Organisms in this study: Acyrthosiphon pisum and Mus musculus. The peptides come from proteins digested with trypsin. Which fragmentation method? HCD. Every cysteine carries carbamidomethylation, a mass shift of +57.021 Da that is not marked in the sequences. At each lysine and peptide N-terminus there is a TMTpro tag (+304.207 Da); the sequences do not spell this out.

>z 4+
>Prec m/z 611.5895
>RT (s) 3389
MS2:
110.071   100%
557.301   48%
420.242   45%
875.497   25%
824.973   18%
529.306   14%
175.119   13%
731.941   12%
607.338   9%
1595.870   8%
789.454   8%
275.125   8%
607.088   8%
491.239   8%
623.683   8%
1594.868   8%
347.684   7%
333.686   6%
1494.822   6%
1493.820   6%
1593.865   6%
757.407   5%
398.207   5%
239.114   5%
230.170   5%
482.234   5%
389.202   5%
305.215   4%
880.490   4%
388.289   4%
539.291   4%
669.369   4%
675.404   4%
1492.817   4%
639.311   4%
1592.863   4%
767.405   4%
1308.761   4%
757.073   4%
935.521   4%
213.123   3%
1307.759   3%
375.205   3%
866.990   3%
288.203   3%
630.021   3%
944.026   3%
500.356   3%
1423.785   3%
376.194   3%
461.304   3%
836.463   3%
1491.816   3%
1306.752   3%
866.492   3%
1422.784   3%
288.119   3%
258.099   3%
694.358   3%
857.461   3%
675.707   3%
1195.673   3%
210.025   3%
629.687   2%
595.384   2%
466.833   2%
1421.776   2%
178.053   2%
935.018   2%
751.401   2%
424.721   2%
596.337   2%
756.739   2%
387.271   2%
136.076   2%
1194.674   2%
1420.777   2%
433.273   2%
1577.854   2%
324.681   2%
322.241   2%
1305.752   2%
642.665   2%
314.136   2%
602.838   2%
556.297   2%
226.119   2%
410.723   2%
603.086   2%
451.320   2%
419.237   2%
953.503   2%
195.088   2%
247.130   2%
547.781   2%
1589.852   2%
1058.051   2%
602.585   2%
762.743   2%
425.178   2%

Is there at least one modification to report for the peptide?
No modification to report.

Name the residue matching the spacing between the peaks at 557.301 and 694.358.
Peak-to-peak difference 137.057; matches histidine (H), residue mass 137.059.

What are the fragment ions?
110.071 H immonium
175.119 y1
239.114 int HT
247.130 int HH-CO
275.125 int HH
288.119 int TAD
288.203 y2
305.215 whole tag
347.684 b3++
387.271 y3
389.202 b4-H2O++
398.207 b4++
420.242 b1
424.721 b5-H2O++
425.178 int HTAD
466.833 y5++
482.234 b6-H2O++
491.239 b6++
500.356 y4
529.306 a2
539.291 b2-H2O
547.781 b7++
557.301 b2
595.384 y7++
607.088 prec-H2O++++
607.338 prec-NH3++++
629.687 y13+++
630.021 y13+++ 13C
675.404 y8++
694.358 b3
731.941 y9++
789.454 y10++
824.973 y11++
866.492 y12-H2O++
866.990 y12-NH3++
875.497 y12++
935.018 y13-H2O++
935.521 y13-NH3++
944.026 y13++

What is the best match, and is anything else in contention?
DHHTADLCQEKLVLR
Match confidence: high